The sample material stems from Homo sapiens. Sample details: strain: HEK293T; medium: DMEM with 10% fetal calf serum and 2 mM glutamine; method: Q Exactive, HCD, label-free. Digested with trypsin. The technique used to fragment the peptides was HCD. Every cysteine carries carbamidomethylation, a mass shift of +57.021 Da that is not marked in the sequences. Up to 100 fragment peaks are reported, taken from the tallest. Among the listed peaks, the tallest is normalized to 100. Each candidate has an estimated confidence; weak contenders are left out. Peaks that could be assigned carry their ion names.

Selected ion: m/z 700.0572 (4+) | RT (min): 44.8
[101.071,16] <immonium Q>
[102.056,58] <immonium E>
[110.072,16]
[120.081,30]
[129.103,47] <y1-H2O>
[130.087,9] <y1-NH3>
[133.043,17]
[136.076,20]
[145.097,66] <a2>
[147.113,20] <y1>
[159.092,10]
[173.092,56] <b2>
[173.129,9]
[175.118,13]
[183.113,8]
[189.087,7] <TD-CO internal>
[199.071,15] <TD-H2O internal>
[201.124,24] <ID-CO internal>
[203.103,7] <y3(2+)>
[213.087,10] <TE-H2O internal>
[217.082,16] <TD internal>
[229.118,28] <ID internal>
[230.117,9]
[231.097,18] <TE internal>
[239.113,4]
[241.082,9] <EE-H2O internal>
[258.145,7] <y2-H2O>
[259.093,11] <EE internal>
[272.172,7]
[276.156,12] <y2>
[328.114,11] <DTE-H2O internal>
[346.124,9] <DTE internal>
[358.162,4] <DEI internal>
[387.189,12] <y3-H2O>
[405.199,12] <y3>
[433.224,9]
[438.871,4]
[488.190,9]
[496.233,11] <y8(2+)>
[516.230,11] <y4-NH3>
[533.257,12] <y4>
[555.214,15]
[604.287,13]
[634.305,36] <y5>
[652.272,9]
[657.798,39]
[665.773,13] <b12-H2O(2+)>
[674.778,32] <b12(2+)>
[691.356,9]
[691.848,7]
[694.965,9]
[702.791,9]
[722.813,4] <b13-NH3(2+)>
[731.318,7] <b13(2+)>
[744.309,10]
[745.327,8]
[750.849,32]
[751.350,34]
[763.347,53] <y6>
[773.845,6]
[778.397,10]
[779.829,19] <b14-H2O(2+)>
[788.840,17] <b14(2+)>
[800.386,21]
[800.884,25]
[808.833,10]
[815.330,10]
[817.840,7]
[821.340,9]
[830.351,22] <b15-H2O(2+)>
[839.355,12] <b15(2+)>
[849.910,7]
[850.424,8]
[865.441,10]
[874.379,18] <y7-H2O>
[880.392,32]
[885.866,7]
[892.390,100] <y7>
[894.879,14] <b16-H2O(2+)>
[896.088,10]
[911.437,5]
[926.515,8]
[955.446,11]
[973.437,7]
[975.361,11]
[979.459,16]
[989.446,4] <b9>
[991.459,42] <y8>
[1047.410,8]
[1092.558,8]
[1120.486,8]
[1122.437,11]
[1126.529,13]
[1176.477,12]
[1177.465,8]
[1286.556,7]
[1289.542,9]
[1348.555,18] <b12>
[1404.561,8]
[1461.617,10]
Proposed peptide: TATDSDERIDDEIDTEVEETQEEK [near certain, 99%]
Monoisotopic mass: 2796.1945 Da
Mass error: +1.9 ppm
Bond coverage: 14 of 23
From protein: Zinc finger CCCH domain-containing protein 8 (ZC3H8, Q8N5P1)
Protein positions: 18-41
Species: Homo sapiens
Order taken from the database: T1-A2, T3-I9, D10-E12